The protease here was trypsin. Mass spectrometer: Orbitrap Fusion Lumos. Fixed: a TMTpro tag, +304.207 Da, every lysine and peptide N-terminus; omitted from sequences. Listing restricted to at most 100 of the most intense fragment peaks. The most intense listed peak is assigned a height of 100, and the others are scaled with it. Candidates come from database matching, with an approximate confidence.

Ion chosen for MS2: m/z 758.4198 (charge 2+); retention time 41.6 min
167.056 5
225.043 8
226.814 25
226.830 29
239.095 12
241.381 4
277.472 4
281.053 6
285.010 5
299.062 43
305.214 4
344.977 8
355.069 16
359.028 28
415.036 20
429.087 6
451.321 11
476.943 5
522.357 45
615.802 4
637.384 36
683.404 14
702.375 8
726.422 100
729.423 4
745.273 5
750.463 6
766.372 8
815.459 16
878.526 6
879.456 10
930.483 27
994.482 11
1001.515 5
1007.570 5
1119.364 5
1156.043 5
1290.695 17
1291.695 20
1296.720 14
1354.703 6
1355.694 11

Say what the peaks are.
{"305.214": "whole tag", "451.321": "y1", "522.357": "y2", "637.384": "y3", "702.375": "b5-CH4SO", "726.422": "parent-CH4SO++", "750.463": "y4", "766.372": "b5", "815.459": "b6-CH4SO", "878.526": "y6", "879.456": "b6", "930.483": "b7-CH4SO", "994.482": "b7", "1001.515": "b8-CH4SO", "1007.570": "y7"}

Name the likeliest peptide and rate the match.
GM[Oxidation]EGAIN[Deamidated]AK
ID confidence: 99%